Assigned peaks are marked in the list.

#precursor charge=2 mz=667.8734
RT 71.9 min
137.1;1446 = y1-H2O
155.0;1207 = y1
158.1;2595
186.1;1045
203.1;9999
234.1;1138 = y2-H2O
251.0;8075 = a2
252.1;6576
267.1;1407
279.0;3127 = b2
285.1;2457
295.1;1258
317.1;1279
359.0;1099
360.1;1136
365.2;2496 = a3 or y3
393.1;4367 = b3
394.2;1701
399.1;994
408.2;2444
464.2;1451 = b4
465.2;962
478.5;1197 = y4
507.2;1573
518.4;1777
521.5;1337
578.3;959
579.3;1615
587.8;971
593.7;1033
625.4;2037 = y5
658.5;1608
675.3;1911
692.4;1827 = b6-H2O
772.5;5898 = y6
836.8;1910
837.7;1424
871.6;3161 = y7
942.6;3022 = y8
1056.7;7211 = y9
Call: FMNAVFFLLPK[Label:13C(6)15N(2)]
Assignment confidence: 0.99
Next best: none close
PTMs: a heavy SILAC label on K11 | Backbone bonds with an ion: 7 of 10 | From protein: DNA-dependent protein kinase catalytic subunit (PRKDC, P78527) | Organism: Homo sapiens | Precursor neutral mass: 1333.732 Da

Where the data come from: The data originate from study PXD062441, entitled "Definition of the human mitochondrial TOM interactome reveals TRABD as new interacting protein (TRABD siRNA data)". The sample derives from Homo sapiens. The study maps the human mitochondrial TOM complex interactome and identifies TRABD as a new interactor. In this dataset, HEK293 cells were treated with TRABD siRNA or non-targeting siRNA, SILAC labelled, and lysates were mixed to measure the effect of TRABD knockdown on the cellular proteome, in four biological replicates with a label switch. Sample details: strain: HEK293 Flp-In T-REx; material: whole cell lysate; medium: SILAC DMEM high glucose with 10% dialyzed FBS; time: 72 h after siRNA transfection; silac mix: TRABD siRNA versus non-targeting siRNA. Digestion: trypsin. The spectra come from Orbitrap Ascend, and fragmentation was by HCD. Low-resolution MS/MS; allow 0.5 m/z on fragment masses.